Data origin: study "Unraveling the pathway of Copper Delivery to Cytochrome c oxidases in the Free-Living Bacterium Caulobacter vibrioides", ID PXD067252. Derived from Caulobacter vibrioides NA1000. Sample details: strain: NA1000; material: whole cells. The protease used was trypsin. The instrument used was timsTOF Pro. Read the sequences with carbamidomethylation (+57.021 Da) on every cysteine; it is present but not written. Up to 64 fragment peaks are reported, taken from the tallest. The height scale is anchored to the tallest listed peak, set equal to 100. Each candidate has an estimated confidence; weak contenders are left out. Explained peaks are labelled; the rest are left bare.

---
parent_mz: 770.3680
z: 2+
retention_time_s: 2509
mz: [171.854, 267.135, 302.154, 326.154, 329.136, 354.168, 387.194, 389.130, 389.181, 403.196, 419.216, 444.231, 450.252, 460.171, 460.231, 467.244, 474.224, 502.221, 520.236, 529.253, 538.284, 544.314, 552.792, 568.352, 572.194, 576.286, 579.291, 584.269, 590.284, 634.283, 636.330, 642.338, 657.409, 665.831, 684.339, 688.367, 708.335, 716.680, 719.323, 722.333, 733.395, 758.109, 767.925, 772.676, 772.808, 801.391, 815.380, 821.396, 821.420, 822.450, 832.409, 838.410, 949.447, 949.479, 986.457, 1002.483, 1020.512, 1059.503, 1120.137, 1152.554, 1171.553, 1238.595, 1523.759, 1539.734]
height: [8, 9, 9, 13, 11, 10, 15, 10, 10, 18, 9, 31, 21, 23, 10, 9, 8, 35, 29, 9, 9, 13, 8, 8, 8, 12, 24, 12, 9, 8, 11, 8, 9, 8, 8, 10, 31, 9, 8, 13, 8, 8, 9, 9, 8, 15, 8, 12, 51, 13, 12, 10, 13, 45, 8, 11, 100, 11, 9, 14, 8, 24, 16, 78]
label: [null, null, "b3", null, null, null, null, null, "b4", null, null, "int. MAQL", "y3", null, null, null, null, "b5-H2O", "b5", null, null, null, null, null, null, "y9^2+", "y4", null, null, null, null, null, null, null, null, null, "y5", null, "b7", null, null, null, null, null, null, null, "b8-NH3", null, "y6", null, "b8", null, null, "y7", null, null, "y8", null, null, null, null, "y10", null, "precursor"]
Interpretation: MGLSMAQLEEQFR (99%)
Mods: none
Calculated monoisotopic mass: 1538.7221 Da
Precursor error: -0.4 ppm
Matched intensity: 52%
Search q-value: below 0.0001
Species: Caulobacter vibrioides
Observed mass: 1538.721 Da
Order not fixed by the main ion series: M1-L3, Q11-R13